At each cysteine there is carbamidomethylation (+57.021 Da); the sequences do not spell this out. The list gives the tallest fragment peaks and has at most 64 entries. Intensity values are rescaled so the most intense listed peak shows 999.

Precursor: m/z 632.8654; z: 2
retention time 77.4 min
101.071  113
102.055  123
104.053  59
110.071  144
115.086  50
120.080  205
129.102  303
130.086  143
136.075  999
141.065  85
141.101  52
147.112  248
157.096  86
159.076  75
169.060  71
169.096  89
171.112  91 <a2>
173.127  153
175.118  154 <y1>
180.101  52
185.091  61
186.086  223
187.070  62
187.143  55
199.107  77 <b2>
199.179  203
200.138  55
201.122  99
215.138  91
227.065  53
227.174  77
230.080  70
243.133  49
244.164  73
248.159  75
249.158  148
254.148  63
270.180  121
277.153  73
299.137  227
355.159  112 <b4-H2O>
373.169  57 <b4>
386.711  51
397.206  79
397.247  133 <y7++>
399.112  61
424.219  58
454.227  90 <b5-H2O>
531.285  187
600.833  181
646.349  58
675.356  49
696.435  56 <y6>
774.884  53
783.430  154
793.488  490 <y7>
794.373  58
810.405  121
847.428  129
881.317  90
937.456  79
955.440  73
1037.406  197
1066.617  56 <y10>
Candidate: TPSSVPPLLTPR [strong]
Molecular formula: C57H97N15O17
Calculated mass: 1263.7187 Da
Precursor error: -1.9 ppm
Bonds covered: 5 of 11
Protein: IkappaB kinase (IKBKB, A0A671YHB7)
Taxon: Sparus aurata
Observed mass: 1263.716 Da

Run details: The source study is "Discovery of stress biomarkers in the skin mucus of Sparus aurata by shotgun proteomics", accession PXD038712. The sample material stems from Sparus aurata. Enzymatic digestion was performed using trypsin. These spectra were measured on Q Exactive.